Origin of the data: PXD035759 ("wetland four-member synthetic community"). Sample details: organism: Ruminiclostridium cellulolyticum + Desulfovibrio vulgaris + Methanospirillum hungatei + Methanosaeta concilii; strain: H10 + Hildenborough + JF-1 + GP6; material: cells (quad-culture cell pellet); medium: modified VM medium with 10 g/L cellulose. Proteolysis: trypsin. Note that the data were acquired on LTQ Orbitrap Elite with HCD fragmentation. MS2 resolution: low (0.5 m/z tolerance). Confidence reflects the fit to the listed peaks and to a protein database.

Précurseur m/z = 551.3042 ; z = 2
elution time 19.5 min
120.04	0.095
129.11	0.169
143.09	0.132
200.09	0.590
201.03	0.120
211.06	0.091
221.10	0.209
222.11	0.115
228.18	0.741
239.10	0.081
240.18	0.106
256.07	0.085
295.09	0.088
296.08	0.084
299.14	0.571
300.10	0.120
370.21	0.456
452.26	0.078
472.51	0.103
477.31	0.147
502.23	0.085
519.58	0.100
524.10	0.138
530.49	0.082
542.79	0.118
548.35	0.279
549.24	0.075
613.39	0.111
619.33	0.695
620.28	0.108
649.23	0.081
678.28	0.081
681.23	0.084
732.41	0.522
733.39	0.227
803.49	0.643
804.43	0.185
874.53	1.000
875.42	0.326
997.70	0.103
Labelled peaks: {"200.09": "a2", "211.06": "b2-NH3", "228.18": "b2", "299.14": "b3", "370.21": "b4", "477.31": "y4", "548.35": "y5", "549.24": "y5 isotope", "619.33": "y6", "620.28": "y6 isotope", "732.41": "y7", "733.39": "y7 isotope", "803.49": "y8", "804.43": "y8 isotope", "874.53": "y9", "875.42": "y9 isotope"}
Candidates:
1. NLAAIAAQSSR, 0.99
Modified residues: none
Chemical formula: C45H80N16O16
Cleavages seen: 6 of 10
Species: Ruminiclostridium cellulolyticum
Observed mass: 1100.594 Da
Residues the ladder does not order: N1-L2, Q8-R11